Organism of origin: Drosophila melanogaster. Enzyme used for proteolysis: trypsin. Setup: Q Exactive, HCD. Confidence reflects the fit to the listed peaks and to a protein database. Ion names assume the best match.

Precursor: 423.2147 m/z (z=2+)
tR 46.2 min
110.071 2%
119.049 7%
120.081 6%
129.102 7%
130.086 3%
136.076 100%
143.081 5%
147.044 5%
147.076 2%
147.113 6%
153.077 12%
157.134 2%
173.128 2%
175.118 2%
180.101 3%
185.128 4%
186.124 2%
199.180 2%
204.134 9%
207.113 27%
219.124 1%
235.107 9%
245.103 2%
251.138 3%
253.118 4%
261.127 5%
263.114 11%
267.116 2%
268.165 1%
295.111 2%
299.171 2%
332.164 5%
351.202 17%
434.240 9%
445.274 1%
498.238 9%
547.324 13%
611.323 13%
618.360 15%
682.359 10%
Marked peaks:
* 147.113 = y1
* 204.134 = y2
* 351.202 = y3
* 498.238 = y4
* 611.323 = y5
* 682.359 = y6
* 235.107 = b2
* 129.102 = y1-H2O
* 130.086 = y1-NH3
* 186.124 = y2-H2O
* 434.240 = y4-CH4SO
* 547.324 = y5-CH4SO
* 618.360 = y6-CH4SO
* 207.113 = a2
* 157.134 = int. AI-CO
* 185.128 = int. AI
* 261.127 = int. IM(ox)
* 267.116 = int. M(ox)F-CO
* 295.111 = int. M(ox)F
* 332.164 = int. AIM(ox)
* 120.081 = immonium F
* 136.076 = immonium Y
Peptide candidates:
* YAIM(ox)FGK, 0.99
Modified residues: oxidation on M4
Precursor error: -0.5 ppm
Species: Drosophila melanogaster
Neutral mass: 844.415 Da
Order not fixed by the main ion series: none